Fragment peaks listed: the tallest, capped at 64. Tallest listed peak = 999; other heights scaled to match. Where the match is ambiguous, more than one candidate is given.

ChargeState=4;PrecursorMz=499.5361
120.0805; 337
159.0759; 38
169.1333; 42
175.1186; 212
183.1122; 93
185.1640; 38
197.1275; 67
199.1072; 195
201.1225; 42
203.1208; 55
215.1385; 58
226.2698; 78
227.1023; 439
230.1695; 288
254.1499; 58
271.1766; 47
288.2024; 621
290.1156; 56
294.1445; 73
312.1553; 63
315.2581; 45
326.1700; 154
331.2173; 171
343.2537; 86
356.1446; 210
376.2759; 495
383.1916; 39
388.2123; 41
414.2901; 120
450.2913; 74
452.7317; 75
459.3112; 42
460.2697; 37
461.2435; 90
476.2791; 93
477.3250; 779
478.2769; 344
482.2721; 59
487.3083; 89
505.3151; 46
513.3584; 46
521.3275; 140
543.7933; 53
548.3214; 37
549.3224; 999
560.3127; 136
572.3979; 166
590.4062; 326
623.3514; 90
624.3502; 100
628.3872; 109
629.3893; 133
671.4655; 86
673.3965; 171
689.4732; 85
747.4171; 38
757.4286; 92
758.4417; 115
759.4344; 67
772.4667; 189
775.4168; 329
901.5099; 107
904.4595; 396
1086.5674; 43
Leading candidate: (tmt)-TFAPEEISAMVLTK(tmt) - 0.99
Error: -0.6 ppm | Share of listed intensity explained: 60% | Backbone bonds with an ion: 8 of 13 | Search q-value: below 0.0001 | Protein: Endoplasmic reticulum chaperone BiP (HSPA5, P11021) | Location: 139-152 | Protein's organism: Homo sapiens | Precursor neutral mass: 1994.115 Da | Order not shown by the fragments: F2-A3, P4-E5, I7-M10
Annotation: 376.2759 (y1), 477.3250 (y2), 590.4062 (y3), 689.4732 (y4), 331.2173 (b1), 549.3224 (b3), 775.4168 (b5), 904.4595 (b6), 459.3112 (y2-H2O), 572.3979 (y3-H2O), 671.4655 (y4-H2O), 460.2697 (b2-H2O), 1086.5674 (b8-H2O), 450.2913 (a2), 521.3275 (a3), 747.4171 (a5), 159.0759 (int(SA)), 183.1122 (int(IS-H2O)), 197.1275 (int(LT-H2O)), 199.1072 (int(PE-CO)), 201.1225 (int(IS)), 215.1385 (int(LT)), 227.1023 (int(PE)), 290.1156 (int(SAM)), 356.1446 (int(PEE)), 120.0805 (immonium F), 230.1695 (whole tag)

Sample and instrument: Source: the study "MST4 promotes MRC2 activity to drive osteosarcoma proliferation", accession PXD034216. The origin of the sample is Homo sapiens. Experimental condition: strain: SaOS-2; material: osteosarcoma cells; tmt mix: MST4 overexpression and empty vector control, three replicates each. Proteolysis was carried out with trypsin. Tandem mass spectra were obtained on Orbitrap Fusion by means of HCD fragmentation.